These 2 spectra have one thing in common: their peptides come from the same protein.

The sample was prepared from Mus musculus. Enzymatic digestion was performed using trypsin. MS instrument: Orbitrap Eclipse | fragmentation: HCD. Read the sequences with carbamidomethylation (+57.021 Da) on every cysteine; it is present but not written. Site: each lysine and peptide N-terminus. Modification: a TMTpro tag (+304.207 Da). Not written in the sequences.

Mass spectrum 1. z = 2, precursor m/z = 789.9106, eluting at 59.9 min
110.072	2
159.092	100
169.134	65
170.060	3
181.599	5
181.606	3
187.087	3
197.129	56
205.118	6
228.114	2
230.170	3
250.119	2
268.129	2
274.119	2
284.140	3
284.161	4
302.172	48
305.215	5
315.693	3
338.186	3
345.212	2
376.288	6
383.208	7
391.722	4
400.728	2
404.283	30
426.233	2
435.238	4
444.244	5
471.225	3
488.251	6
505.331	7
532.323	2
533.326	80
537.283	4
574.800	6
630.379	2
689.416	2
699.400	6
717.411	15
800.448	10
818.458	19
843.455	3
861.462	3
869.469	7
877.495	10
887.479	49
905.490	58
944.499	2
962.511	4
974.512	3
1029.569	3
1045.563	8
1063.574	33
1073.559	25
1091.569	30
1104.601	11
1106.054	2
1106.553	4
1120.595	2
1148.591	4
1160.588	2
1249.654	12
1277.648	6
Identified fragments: {"imm(W)": 159.092, "internal PV-CO": 169.134, "internal PV": 197.129, "y2": 205.118, "internal SW": 274.119, "internal WP": 284.140, "y3-H2O": 284.161, "y3": 302.172, "tag ion": 305.215, "a1": 376.288, "internal WPV": 383.208, "b1": 404.283, "y4": 488.251, "a2": 505.331, "b2": 533.326, "b3": 630.379, "a4": 689.416, "b4-H2O": 699.400, "b4": 717.411, "b5-H2O": 800.448, "b5": 818.458, "a6": 877.495, "b6-H2O": 887.479, "b6": 905.490, "a7": 1063.574, "b7-H2O": 1073.559, "b7": 1091.569, "a8": 1249.654, "b8": 1277.648}
Possible sequences:
* VEPSTSWWPVS	99%

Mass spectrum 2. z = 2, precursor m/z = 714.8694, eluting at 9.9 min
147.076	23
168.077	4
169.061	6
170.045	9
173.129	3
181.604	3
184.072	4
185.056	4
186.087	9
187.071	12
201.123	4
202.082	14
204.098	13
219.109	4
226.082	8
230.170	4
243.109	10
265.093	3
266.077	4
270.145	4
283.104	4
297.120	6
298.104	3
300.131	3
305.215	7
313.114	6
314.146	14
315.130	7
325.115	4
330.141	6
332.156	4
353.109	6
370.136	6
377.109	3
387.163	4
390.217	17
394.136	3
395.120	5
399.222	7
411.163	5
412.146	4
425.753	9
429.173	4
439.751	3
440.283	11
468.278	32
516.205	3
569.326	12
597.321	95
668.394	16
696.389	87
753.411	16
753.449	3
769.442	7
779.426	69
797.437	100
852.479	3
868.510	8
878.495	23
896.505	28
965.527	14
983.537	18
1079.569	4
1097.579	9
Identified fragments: {"y1": 147.076, "internal VT-CO": 173.129, "internal SN-H2O": 184.072, "y2-H2O": 186.087, "y2-NH3": 187.071, "internal VT": 201.123, "internal SN": 202.082, "y2": 204.098, "internal NQ": 243.109, "internal NQG": 300.131, "tag ion": 305.215, "y3-H2O": 314.146, "y3-NH3": 315.130, "internal SNQ": 330.141, "y3": 332.156, "internal SNQG": 387.163, "y4-NH3": 429.173, "a1": 440.283, "b1": 468.278, "y5-NH3": 516.205, "a2": 569.326, "b2": 597.321, "a3": 668.394, "b3": 696.389, "a4": 769.442, "b4-H2O": 779.426, "b4": 797.437, "a5": 868.510, "b5-H2O": 878.495, "b5": 896.505, "b6-H2O": 965.527, "b6": 983.537, "b7-H2O": 1079.569, "b7": 1097.579}
Possible sequences:
* YEVTVSNQGQ	99%

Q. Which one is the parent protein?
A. Integrin alpha-7 (Itga7, Q61738).

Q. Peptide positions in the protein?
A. YEVTVSNQGQ (886-895), VEPSTSWWPVS (972-982).

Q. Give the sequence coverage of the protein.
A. Coverage 2% (21/1179 residues).